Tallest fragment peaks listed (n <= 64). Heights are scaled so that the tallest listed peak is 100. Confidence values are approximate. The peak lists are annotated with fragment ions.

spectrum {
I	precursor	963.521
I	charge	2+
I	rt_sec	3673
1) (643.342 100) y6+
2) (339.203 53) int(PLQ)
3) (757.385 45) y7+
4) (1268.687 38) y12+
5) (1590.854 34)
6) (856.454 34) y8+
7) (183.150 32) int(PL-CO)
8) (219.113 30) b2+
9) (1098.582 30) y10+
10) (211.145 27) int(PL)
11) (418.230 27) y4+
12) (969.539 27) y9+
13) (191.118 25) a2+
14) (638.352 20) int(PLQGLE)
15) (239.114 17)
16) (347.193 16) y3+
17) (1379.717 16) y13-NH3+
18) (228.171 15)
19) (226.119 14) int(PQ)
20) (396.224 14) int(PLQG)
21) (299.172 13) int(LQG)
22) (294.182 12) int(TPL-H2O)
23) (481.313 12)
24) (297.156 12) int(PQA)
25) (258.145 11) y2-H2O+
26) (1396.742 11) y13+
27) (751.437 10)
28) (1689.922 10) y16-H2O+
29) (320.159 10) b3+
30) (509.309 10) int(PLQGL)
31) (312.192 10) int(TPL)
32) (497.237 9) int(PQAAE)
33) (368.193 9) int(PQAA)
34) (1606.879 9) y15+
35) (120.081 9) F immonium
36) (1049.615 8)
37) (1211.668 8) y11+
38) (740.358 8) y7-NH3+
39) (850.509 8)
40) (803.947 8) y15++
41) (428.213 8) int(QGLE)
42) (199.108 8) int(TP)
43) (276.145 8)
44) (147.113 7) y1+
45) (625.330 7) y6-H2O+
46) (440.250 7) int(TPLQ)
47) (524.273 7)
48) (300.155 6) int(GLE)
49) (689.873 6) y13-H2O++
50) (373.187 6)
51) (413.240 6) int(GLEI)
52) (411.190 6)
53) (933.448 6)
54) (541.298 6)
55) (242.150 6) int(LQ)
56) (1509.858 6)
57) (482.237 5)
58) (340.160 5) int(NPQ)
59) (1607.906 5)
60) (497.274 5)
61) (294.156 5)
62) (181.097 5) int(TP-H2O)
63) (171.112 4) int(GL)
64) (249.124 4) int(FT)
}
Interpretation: AFTPLQGLEIVNPQAAEK [high, 99%]
Monoisotopic mass: 1925.0258 Da
Share of listed intensity explained: 82%
Taxon: Homo sapiens
Measured neutral mass: 1925.027 Da

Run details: The sample was taken from Homo sapiens. The sample: clinical group: histologically normal; time: adult; material: monocytes; extract: basic reversed-phase peptide fractionation; method: basic reversed-phase fractionation, LTQ Orbitrap Elite; fraction: 02. Precursors were fragmented using HCD.